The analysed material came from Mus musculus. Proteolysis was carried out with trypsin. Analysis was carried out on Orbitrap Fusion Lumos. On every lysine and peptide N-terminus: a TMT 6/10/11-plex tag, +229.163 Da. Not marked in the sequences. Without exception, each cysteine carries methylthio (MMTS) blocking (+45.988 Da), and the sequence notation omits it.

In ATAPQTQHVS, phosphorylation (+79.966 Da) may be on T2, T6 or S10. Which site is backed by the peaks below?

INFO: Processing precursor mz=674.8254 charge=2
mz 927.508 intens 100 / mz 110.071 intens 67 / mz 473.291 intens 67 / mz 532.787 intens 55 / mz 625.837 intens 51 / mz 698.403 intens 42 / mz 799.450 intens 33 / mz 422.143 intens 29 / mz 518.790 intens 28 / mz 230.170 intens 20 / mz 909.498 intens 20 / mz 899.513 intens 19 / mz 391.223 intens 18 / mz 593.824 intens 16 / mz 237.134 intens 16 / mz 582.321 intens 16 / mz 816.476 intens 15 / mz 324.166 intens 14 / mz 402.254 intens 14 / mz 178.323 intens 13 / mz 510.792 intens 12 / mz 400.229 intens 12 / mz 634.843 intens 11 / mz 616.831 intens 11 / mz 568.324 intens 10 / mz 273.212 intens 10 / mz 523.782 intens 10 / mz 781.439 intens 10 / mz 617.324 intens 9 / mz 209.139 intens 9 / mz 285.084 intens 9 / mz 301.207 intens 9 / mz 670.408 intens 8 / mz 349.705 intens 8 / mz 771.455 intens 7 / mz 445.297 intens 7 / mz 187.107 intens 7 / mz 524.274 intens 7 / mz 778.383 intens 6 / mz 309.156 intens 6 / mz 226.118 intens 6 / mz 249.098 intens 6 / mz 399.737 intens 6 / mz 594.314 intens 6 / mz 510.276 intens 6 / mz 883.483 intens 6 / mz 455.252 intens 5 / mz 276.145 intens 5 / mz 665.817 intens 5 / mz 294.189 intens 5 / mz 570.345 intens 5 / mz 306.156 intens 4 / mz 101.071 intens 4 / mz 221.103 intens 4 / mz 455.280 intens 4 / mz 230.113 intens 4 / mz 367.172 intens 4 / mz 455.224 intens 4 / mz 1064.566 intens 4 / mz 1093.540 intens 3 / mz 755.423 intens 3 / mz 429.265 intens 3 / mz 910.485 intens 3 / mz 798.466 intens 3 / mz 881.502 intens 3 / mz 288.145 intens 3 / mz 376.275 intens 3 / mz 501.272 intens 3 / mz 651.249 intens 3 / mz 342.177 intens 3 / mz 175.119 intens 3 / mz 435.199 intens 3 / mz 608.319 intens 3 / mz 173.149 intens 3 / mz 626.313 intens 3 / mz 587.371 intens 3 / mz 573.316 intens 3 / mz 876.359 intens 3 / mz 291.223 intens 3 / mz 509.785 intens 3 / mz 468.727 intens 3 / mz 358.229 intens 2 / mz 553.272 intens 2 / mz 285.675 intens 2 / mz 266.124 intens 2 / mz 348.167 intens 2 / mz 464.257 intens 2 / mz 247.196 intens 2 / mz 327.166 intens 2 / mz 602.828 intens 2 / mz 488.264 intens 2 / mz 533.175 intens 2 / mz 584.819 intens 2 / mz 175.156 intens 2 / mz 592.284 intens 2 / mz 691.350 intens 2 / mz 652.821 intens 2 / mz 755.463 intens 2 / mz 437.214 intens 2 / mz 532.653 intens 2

When tested against b8++ at 532.787, b6 at 799.450 and b7 at 927.508, the placement at S10 holds and the placement at T6 does not. S10, not T2, is consistent with b3 at 473.291, b8++ at 532.787 and b7 at 927.508. Modified at S10: ATAPQTQHVS[Phospho].

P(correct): 99%
Marked peaks:
| m/z | ion |
|---|---|
| 101.071 | imm Q |
| 110.071 | imm H |
| 187.107 | y2-H3PO4 |
| 209.139 | internal-HV-CO |
| 226.118 | internal-PQ |
| 230.113 | internal-QT |
| 230.170 | intact tag |
| 237.134 | internal-HV |
| 266.124 | internal-QH |
| 273.212 | a1 |
| 285.084 | y2 |
| 301.207 | b1 |
| 309.156 | internal-PQT-H2O |
| 324.166 | y3-H3PO4 |
| 327.166 | internal-PQT |
| 367.172 | internal-TQH |
| 402.254 | b2 |
| 422.143 | y3 |
| 445.297 | a3 |
| 455.224 | internal-PQTQ |
| 455.280 | b3-H2O |
| 473.291 | b3 |
| 523.782 | b8-H2O++ |
| 524.274 | b8-NH3++ |
| 532.787 | b8++ |
| 533.175 | y4-NH3 |
| 553.272 | y5-H3PO4 |
| 570.345 | b4 |
| 573.316 | b9-H2O++ |
| 582.321 | b9++ |
| 592.284 | internal-PQTQH |
| 625.837 | precursor-H3PO4++ |
| 651.249 | y5 |
| 665.817 | precursor-H2O++ |
| 670.408 | a5 |
| 691.350 | internal-PQTQHV |
| 698.403 | b5 |
| 771.455 | a6 |
| 778.383 | y7-H3PO4 |
| 781.439 | b6-H2O |
| 799.450 | b6 |
| 876.359 | y7 |
| 899.513 | a7 |
| 909.498 | b7-H2O |
| 910.485 | b7-NH3 |
| 927.508 | b7 |
| 1064.566 | b8 |